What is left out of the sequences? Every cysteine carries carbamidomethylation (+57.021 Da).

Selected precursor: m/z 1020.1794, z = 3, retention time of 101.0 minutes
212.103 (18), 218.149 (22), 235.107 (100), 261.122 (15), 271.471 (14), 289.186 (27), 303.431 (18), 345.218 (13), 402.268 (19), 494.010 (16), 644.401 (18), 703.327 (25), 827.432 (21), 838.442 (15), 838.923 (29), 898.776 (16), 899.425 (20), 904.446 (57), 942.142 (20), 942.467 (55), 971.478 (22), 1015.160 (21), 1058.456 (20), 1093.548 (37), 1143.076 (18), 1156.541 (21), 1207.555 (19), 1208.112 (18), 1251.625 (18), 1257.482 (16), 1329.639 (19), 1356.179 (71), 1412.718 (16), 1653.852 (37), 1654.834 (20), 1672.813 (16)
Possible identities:
* YALPNSEVMIHQPLGGAQGQATEIEIAAK + a sodium ion in place of a proton (+21.982 Da) (site open) | 40%
* none of these | 60%
Precursor neutral mass: 3057.516 Da
Fragment ions: 212.103 is internal PN, 218.149 is y2, 235.107 is b2, 289.186 is y3, 402.268 is y4, 644.401 is y6, 703.327 is b12++, 827.432 is y17++, 904.446 is y26+++, 942.142 is y27+++, 1356.179 is y26++, 1412.718 is y27++, 1653.852 is y17, 1672.813 is b15

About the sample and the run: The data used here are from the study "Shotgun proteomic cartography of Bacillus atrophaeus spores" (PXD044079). Material from Bacillus atrophaeus ATCC 9372 was analysed. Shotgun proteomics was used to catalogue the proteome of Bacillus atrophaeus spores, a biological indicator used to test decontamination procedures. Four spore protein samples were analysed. Recorded for this sample: strain: ATCC 9372; material: spores; extract: SDS-PAGE single band, trypsin digest. Enzyme: trypsin. The spectra were recorded on Q Exactive HF.